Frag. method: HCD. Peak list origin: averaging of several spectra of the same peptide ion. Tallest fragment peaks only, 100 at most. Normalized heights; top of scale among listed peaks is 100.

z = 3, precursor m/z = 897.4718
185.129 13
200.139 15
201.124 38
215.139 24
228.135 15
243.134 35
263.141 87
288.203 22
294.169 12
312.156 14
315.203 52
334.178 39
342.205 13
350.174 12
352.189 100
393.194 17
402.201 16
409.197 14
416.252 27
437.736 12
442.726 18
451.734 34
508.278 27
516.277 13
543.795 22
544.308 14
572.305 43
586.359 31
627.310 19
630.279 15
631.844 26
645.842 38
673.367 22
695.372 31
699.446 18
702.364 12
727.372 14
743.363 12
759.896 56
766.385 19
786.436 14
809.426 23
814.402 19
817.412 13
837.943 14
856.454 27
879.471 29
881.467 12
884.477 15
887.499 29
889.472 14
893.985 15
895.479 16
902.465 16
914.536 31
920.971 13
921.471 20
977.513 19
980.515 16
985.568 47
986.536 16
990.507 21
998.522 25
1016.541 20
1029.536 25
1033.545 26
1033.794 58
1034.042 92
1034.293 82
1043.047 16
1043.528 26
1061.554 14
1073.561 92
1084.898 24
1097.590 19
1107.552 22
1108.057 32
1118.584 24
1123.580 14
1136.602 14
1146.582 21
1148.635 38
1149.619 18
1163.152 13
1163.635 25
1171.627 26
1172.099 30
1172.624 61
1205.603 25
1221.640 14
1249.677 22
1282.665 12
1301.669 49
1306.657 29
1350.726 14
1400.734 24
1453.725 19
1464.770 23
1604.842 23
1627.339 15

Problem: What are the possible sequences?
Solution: HRN[+0.9840]GVHTVLAGFVEVGETLEQAVAR
Confidence: 99%

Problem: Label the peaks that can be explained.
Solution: [(294.17, "b2"), (393.19, "b7-H2O^2+"), (402.20, "b7^2+"), (409.20, "b3"), (442.73, "b8-H2O^2+"), (451.73, "b8^2+"), (508.28, "b9^2+"), (543.80, "b10^2+"), (572.31, "b11^2+"), (645.84, "b12^2+"), (673.37, "y6"), (695.37, "b13^2+"), (759.90, "b14^2+"), (786.44, "y7"), (809.43, "b15^2+"), (837.94, "b16^2+"), (887.50, "y8"), (902.47, "b8"), (986.54, "y19-NH3^2+"), (998.52, "b9-NH3"), (1016.54, "y9"), (1073.56, "y10"), (1172.62, "y11"), (1301.67, "y12"), (1400.73, "y13"), (1604.84, "y15")]